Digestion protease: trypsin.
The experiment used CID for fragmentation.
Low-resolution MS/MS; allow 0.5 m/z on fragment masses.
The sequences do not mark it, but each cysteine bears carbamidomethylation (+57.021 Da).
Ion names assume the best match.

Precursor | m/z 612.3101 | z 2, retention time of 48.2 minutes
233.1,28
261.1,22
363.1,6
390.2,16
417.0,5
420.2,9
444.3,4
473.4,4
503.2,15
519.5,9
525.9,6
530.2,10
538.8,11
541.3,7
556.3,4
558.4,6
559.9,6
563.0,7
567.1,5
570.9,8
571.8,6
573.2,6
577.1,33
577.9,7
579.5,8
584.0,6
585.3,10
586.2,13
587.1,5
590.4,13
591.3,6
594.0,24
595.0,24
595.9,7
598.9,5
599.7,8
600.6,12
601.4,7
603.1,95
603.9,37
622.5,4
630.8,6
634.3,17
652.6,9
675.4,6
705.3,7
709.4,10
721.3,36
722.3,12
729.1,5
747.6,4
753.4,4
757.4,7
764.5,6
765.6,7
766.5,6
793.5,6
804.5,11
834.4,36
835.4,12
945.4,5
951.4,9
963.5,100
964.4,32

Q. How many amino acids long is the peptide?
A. It has 11 residues.

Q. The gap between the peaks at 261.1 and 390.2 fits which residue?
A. The two peaks differ by 129.1; this matches glutamate (E), residue mass 129.0.

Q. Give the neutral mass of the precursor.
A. The calculation (m/z − 1.00728) × 2 returns 1222.606 Da.

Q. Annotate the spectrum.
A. y3 = 363.1; y4 = 420.2; y6 = 634.3; y7 = 721.3; y8 = 834.4; y9 = 963.5; y10++ = 538.8; b2 = 261.1; b3 = 390.2; b4 = 503.2; b5 = 590.4; b6 = 705.3; b7 = 804.5; y9-H2O = 945.4; a2 = 233.1; precursor-H2O++ = 603.1; b5 isotope = 591.3; y7 isotope = 722.3; y8 isotope = 835.4; y9 isotope = 964.4

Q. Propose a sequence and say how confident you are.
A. FIELSDVGSEK
P(correct): 0.99
Competing matches: none

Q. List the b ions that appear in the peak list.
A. b2, b3, b4, b5, b6 and b7.

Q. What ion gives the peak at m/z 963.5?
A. m/z 963.5 = y9; the last 9 residues (ELSDVGSEK), charge 1+.

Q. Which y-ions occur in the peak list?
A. y3, y4, y6, y7, y8, y9 and y10.